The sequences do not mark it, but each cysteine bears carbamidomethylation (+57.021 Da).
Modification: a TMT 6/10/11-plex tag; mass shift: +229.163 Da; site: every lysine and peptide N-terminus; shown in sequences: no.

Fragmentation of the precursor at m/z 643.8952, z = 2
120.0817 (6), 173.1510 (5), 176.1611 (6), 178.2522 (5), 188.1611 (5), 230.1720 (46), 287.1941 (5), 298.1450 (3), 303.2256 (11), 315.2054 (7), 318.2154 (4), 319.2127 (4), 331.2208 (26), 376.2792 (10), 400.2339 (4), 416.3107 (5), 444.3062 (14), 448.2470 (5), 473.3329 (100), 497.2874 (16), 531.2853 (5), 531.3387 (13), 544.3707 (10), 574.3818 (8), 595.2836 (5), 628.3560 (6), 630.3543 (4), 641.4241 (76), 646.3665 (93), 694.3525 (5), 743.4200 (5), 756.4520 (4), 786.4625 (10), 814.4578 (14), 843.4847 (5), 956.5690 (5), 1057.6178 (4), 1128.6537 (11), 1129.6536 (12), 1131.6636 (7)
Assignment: TLSN[+0.9840]PAPK
Est. probability: 0.99
Modified residues: deamidation on N4; Formula: C52[13C]8H101N11[15N]2O17; Theoretical neutral mass: 1285.7647 Da; Error: +8.6 ppm; Source protein: Dihydropteroate synthase DHPS (Dhaf_2792, B8FX97); Location: 187-194; Taxon: Desulfitobacterium hafniense; Order not fixed by the main ion series: none
Peaks accounted for:
- 376.2792: y1
- 473.3329: y2
- 544.3707: y3
- 641.4241: y4
- 756.4520: y5
- 843.4847: y6
- 956.5690: y7
- 331.2208: b1
- 444.3062: b2
- 531.3387: b3
- 646.3665: b4
- 743.4200: b5
- 814.4578: b6
- 628.3560: b4-H2O
- 303.2256: a1
- 416.3107: a2
- 786.4625: a6
- 230.1720: cleaved tag

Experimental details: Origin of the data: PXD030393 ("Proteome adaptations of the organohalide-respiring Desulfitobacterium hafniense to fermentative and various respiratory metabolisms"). The origin of the sample is Desulfitobacterium hafniense DCB-2. Experimental condition: strain: DCB-2; material: cells; extract: OFF-Gel peptide fraction; fraction: 06. The digesting enzyme was trypsin. Spectra were acquired by HCD fragmentation; the instrument was Orbitrap Fusion Lumos.